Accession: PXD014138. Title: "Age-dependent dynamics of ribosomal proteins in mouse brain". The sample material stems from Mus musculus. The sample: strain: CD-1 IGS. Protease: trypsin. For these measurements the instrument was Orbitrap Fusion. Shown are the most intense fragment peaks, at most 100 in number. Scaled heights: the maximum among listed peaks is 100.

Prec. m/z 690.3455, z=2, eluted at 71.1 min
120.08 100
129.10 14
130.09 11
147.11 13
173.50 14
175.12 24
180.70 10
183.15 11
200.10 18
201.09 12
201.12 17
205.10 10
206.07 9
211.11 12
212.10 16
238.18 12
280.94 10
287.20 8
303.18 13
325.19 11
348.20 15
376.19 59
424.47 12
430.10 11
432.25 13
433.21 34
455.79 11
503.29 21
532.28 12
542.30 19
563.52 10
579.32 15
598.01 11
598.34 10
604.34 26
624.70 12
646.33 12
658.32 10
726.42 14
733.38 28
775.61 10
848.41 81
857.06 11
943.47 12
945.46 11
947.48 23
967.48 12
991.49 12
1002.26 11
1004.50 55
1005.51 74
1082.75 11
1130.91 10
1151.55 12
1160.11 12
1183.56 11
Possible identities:
1. [Formyl]-TVFGVDETSLQR	90%
Modifications: formylation on the N-terminus
Formula: C59H94N16O22
Calculated mass: 1378.6729 Da
Explained intensity: 51%
Cleavages seen: 9 of 11
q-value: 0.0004
Source protein: Interferon-inducible GTPase 1 (Iigp1, Q9QZ85)
Species: Mus musculus
Precursor neutral mass: 1378.676 Da
Order not fixed by the main ion series: T1-V2, S9-L10
Peak assignments:
y1: 175.12
y2: 303.18
y4: 503.29
y5: 604.34
y6: 733.38
y7: 848.41
y8: 947.48
y9: 1004.50
y10: 1151.55
b3: 376.19
b4: 433.21
b5: 532.28
b2-H2O: 211.11
a2: 201.12
a3: 348.20
int FG: 205.10
imm. F: 120.08